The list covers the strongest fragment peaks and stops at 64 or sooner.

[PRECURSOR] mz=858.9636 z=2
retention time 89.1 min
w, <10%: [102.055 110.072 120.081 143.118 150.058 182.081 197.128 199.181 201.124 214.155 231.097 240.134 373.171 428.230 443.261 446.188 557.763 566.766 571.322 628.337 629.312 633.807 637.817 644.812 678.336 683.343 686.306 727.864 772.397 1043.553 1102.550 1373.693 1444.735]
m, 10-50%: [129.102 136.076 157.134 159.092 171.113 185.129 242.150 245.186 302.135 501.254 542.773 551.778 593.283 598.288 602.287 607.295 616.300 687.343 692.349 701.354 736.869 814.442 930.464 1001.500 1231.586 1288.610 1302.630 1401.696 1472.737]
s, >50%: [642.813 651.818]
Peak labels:
y2 245.186
b5 571.322
b6 628.337
b8 772.397
b10 930.464
b11 1001.500
b11^2+ 501.254
b12 1102.550
b12^2+ 551.778
b13 1231.586
b13^2+ 616.300
b14 1302.630
b14^2+ 651.818
b15 1401.696
b15^2+ 701.354
b16 1472.737
b16^2+ 736.869
b12-18^2+ 542.773
b13-18^2+ 607.295
b14-18^2+ 642.813
b15-18^2+ 692.349
b16-18^2+ 727.864
a16 1444.735
internal LG-28 143.118
internal AI-28 157.134
internal LG 171.113
internal AI 185.129
internal TE 231.097
internal AVA 242.150
internal ATE 302.135
internal AATE 373.171
imm. E 102.055
Possible sequences: {"VSRDLGGSSAATEAVAIL": 0.99}
Modified residues: none
Molecular formula: C72H125N21O27
Explained intensity: 68%
Cleavages seen: 10 of 17
Observed mass: 1715.913 Da
Order not shown by the fragments: V1-L5, G7-S8, S9-A10

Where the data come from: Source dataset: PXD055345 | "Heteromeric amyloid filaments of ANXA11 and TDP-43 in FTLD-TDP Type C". Taxonomy: Homo sapiens. Recorded for this sample: material: prefrontal cortex, sarkosyl-insoluble filament extract; clinical group: FTLD-TDP type C; extract: sarkosyl-insoluble, chymotrypsin digest; fraction: 3. enzyme=chymotrypsin. Spectra were recorded on Q Exactive Plus using HCD fragmentation.